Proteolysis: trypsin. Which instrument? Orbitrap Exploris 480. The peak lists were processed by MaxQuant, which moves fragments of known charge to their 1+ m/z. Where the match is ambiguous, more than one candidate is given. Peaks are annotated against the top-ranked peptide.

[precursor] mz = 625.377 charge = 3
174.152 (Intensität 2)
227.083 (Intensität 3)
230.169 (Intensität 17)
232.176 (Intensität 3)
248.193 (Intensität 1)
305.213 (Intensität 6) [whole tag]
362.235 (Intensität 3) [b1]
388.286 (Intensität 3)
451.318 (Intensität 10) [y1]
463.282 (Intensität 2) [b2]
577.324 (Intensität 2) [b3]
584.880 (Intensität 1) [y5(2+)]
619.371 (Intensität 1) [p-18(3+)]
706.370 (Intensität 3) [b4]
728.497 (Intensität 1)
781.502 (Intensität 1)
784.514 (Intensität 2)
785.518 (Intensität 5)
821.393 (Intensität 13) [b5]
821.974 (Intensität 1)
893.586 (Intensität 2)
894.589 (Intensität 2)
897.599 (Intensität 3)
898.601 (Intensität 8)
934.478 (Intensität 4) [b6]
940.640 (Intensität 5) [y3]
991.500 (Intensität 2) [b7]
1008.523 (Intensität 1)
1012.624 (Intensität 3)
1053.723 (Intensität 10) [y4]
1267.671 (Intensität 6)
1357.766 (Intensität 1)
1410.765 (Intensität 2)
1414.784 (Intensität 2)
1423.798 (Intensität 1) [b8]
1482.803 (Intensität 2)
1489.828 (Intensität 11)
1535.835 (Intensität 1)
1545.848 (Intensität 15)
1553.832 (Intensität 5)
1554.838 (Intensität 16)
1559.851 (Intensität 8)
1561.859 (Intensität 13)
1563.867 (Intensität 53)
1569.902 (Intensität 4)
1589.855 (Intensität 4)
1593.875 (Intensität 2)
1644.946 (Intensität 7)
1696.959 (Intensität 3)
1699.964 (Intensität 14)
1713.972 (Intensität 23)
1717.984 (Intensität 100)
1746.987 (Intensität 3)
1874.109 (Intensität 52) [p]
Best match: [+304.2071]-GTNEDLGK[+304.2071]K[+304.2071]
Estimated probability: 90%
Modified residues: a TMTpro tag on the N-terminus, a TMTpro tag on K8 and a TMTpro tag on K9; Calculated monoisotopic mass: 1873.1091 Da; Bond coverage: 8 of 8; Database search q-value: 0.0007; Precursor neutral mass: 1873.109 Da; Order not fixed by the main ion series: none